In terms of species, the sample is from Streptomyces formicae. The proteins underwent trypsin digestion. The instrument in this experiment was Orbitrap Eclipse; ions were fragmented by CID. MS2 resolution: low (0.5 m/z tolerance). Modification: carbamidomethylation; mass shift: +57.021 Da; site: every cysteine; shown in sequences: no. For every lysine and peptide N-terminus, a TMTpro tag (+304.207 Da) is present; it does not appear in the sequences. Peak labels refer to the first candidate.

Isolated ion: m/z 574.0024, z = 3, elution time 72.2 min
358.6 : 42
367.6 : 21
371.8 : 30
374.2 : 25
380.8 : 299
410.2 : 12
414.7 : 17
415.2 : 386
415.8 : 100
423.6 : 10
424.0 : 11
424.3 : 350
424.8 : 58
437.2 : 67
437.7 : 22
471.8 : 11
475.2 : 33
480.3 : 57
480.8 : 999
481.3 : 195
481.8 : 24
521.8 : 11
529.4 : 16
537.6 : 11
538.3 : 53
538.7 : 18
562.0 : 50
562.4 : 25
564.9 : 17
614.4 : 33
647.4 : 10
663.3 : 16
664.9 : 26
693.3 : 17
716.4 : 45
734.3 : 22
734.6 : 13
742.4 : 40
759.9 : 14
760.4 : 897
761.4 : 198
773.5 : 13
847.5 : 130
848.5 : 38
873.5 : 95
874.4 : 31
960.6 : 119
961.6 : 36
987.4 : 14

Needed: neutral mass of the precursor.
Neutral mass = 3 × (m/z − 1.00728) = 1718.985 Da.

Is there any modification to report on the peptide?
No modification to report.

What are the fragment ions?
374.2 = y4, 475.2 = y5 +T, 562.4 = y6 +S, 663.3 = y7 +T, 760.4 = y8 +P, 380.8 = y8++, 873.5 = y9 +I, 437.2 = y9++, 734.3 = b5, 847.5 = b6 +I, 424.3 = b6++, 960.6 = b7 +I, 480.8 = b7++, 742.4 = y8-H2O, 371.8 = y8-H2O++, 716.4 = b5-H2O, 614.4 = b10-H2O++, 761.4 = y8 M+1, 848.5 = b6 M+1, 874.4 = y9 M+1, 961.6 = b7 M+1

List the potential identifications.
SAALSIIPTSTGAAR (firm)

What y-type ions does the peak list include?
y4, y5, y6, y7, y8 and y9.